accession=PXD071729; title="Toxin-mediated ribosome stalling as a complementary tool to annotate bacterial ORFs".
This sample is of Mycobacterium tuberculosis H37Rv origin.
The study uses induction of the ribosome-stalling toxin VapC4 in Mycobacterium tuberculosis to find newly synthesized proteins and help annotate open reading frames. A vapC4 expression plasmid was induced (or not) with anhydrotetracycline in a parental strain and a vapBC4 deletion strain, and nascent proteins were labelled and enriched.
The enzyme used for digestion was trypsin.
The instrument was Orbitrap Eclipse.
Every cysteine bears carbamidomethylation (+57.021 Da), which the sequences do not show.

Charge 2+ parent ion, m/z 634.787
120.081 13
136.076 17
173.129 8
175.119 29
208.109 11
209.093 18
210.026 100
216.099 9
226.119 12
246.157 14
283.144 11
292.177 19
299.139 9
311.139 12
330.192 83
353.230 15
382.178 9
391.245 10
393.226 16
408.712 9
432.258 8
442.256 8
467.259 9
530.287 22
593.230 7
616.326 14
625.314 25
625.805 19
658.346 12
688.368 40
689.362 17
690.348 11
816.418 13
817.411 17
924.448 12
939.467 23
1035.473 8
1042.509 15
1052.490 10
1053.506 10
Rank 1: (pyro)-QPEDGTQHFAR, probability 99%
Modifications: cyclisation to pyroglutamate on the N-terminus; Calculated mass: 1267.5582 Da; Intensity explained: 21%; From protein: Polyphosphate kinase (ppk, P9WHV9); Position in protein: 211-221; Taxon: Mycobacterium tuberculosis; Neutral mass: 1267.559 Da; Order not fixed by the main ion series: Q1-P2, E3-D4, G5-T6
Fragment assignments:
120.081 13 immonium F
136.076 17 n/a
173.129 8 n/a
175.119 29 y1+
208.109 11 n/a
209.093 18 b2+
210.026 100 n/a
216.099 9 n/a
226.119 12 n/a
246.157 14 y2+
283.144 11 n/a
292.177 19 n/a
299.139 9 n/a
311.139 12 n/a
330.192 83 n/a
353.230 15 n/a
382.178 9 n/a
391.245 10 n/a
393.226 16 y3+
408.712 9 y7++
432.258 8 n/a
442.256 8 n/a
467.259 9 n/a
530.287 22 y4+
593.230 7 b6-H2O+
616.326 14 n/a
625.314 25 n/a
625.805 19 n/a
658.346 12 y5+
688.368 40 n/a
689.362 17 n/a
690.348 11 n/a
816.418 13 y7+
817.411 17 n/a
924.448 12 n/a
939.467 23 n/a
1035.473 8 n/a
1042.509 15 n/a
1052.490 10 n/a
1053.506 10 n/a